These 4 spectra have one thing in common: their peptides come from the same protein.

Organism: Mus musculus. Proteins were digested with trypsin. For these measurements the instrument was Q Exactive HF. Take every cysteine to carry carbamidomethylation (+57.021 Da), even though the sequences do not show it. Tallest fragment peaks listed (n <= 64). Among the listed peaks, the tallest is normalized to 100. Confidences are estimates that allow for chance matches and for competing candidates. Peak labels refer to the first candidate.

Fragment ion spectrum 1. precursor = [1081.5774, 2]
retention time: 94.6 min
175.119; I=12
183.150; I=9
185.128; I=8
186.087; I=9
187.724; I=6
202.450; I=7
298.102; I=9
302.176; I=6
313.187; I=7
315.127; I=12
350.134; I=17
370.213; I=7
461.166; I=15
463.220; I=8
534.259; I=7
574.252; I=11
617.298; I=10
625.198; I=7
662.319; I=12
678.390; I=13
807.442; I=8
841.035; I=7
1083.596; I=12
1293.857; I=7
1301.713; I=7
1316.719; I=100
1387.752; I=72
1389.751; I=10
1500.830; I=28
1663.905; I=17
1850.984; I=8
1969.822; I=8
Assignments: y1 +R at 175.12 | y5 at 678.39 | y6 +E at 807.44 | y10 at 1316.72 | y11 +A at 1387.75 | y12 +I at 1500.83 | y13 +Y at 1663.91 | b2 +LA at 185.13 | b3 +Q at 313.19 | b4 +G at 370.21 | b6 +EY at 662.32 | int. QG at 186.09 | int. GEY at 350.13 | int. GEYI at 463.22
Ranked matches:
1. LAQGEYIAPEK(+42.01)IENIYLR 99%

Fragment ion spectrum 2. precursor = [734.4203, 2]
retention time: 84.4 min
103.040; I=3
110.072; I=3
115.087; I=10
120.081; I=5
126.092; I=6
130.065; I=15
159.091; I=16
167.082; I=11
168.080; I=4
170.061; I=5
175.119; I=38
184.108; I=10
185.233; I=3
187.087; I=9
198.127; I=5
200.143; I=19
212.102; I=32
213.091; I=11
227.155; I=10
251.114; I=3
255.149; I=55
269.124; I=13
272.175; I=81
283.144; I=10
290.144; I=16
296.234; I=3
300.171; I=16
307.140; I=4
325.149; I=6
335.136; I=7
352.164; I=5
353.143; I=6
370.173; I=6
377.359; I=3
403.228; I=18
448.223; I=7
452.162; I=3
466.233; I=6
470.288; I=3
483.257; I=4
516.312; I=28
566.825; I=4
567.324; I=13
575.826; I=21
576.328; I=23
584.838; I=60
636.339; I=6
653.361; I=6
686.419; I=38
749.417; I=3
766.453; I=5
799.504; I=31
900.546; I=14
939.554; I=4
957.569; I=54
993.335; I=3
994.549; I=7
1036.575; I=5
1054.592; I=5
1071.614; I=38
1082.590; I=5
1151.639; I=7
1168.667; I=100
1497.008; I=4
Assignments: y1 +R at 175.12 | y2 +D at 290.14 | y3 +I at 403.23 | y4 +I at 516.31 | y5 +K(+42.01) at 686.42 | y6 +L at 799.50 | y7 +T at 900.55 | y8 +G at 957.57 | y9 +N at 1071.61 | y10 +P at 1168.67 | y10++ at 584.84 | b2 +WL at 300.17 | y8-H2O at 939.55 | y8-H2O++ at 470.29 | y9-NH3 at 1054.59 | y10-NH3 at 1151.64 | y10-H2O++ at 575.83 | y10-NH3++ at 576.33 | a2 at 272.18 | int. PN-CO at 184.11 | int. PN at 212.10 | int. PNG at 269.12 | int. PNGT at 370.17 | int. PNGTL at 483.26 | int. PNGTLK(+42.01) at 653.36 | immonium K(ac)-NH3 at 126.09 | immonium W at 159.09
Ranked matches:
1. WLPNGTLK(+42.01)IIDR 99%

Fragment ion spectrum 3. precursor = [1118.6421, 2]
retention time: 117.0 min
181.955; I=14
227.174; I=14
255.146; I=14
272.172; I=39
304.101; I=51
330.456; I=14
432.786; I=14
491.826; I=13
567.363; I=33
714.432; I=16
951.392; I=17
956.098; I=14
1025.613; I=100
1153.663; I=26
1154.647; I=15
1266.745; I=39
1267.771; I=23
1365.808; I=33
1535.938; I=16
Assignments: y2 +PR at 272.17 | y5 +PVV at 567.36 | y6 +F at 714.43 | y9 +PTI at 1025.61 | y10 +Q at 1153.66 | y11 +L at 1266.75 | y12 +V at 1365.81 | y13 +K(+42.01) at 1535.94 | b2 +LL at 227.17 | y2-NH3 at 255.15
Ranked matches:
1. LLMDDLK(+42.01)VLQPTIFPVVPR 99%

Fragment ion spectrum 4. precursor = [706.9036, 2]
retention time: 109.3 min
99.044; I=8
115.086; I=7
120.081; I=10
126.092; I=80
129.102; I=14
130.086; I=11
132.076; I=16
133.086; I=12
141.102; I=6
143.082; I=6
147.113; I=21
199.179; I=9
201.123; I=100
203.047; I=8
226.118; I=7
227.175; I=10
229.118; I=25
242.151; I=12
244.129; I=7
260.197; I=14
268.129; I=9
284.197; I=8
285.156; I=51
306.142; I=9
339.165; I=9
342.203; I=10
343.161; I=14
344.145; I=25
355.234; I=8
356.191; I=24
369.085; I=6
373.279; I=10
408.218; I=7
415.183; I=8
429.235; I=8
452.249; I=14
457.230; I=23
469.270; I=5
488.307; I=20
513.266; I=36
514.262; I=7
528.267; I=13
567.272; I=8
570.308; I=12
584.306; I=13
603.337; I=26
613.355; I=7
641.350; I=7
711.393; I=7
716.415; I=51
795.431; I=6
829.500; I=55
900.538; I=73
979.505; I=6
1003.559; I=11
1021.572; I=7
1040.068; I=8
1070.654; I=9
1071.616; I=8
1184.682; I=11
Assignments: y1 +K at 147.11 | y2 +L at 260.20 | y3 +L at 373.28 | y4 +D at 488.31 | y5 +D at 603.34 | y6 +L at 716.42 | y7 +I at 829.50 | y8 +A at 900.54 | y9 +K(+42.01) at 1070.65 | y10 +N at 1184.68 | b2 +DI at 229.12 | b3 +N at 343.16 | b4 +K(+42.01) at 513.27 | b5 +A at 584.31 | y1-H2O at 129.10 | y1-NH3 at 130.09 | b5-NH3 at 567.27 | a2 at 201.12 | int. IL-CO at 199.18 | int. IL at 227.18 | int. K(+42.01)A at 242.15 | int. NK(+42.01) at 285.16 | int. ILD at 342.20 | int. LDD at 344.15 | int. K(+42.01)AI at 355.23 | int. NK(+42.01)A at 356.19 | int. ILDD at 457.23 | immonium K(ac)-NH3 at 126.09
Ranked matches:
1. DINK(+42.01)AILDDLLK 99%

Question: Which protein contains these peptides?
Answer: Long-chain-fatty-acid--CoA ligase 1 (Acsl1, P41216).

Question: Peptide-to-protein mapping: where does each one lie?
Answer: LLMDDLKVLQPTIFPVVPR (351-369), WLPNGTLKIIDR (545-556), LAQGEYIAPEKIENIYLR (563-580), DINKAILDDLLK (630-641).

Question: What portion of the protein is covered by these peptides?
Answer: Sequence coverage is 9% (61 of 699 residues).